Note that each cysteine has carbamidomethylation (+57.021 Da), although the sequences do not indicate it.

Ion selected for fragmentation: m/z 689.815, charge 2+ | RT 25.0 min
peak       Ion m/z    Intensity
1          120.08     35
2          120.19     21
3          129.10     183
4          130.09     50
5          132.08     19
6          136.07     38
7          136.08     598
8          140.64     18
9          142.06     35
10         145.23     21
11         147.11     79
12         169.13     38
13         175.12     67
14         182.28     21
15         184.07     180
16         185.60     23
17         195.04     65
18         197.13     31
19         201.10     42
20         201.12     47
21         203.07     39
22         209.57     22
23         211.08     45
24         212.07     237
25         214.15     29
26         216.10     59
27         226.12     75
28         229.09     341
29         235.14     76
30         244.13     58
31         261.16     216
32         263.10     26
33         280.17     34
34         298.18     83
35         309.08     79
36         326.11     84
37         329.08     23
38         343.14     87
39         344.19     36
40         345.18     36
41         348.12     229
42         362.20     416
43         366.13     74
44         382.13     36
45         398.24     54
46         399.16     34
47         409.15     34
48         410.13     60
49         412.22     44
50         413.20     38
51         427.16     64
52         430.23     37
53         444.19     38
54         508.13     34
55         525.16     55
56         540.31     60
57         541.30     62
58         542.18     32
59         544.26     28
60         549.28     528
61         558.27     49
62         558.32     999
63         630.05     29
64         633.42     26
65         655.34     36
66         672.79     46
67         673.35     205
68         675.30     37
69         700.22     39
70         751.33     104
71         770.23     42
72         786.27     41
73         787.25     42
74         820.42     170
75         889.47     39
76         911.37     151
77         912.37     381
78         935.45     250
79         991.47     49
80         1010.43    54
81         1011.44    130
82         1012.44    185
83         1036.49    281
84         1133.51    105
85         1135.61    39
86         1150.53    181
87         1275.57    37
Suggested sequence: NNNTDFDPVTNK - 0.99
PTMs: none | Formula: C57H87N17O23 | Monoisotopic mass: 1377.6161 Da | Share of listed intensity explained: 54% | Cleavages seen: 9 of 11 | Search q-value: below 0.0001 | From protein: Uncharacterized protein (Fjoh_2228, A5FHS0) | Position in protein: 57-68 | Order not fixed by the main ion series: P8-V9
Fragment ions: 147.11 = y1; 261.16 = y2; 362.20 = y3; 558.32 = y5; 673.35 = y6; 820.42 = y7; 935.45 = y8; 1036.49 = y9; 1150.53 = y10; 229.09 = b2; 343.14 = b3; 444.19 = b4; 129.10 = y1-18; 130.09 = y1-17; 244.13 = y2-17; 344.19 = y3-18; 345.18 = y3-17; 540.31 = y5-18; 541.30 = y5-17; 655.34 = y6-18; 1133.51 = y10-17; 211.08 = b2-18; 212.07 = b2-17; 326.11 = b3-17; 427.16 = b4-17; 542.18 = b5-17; 201.10 = a2; 169.13 = int. PV-28; 197.13 = int. PV; 201.12 = int. VT; 216.10 = int. NT; 263.10 = int. DF; 280.17 = int. PVT-18; 298.18 = int. PVT; 412.22 = int. PVTN; 413.20 = int. DPVT; 120.08 = immonium F
Another precursor seems to contribute: DSYVCSDPNYR (2+, m/z 688.28): 175.12 = y1; 203.07 = b2; 366.13 = b3; 549.28 = y4; 751.33 = y6; 911.37 = y7; 1010.43 = y8

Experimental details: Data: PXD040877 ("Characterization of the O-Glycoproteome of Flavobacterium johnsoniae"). The specimen is from Flavobacterium johnsoniae UW101. Recorded for this sample: strain: UW101; extract: SDS-PAGE gel bands, trypsin digest. The protease used was trypsin. The mass spectrometer was Orbitrap Fusion Lumos.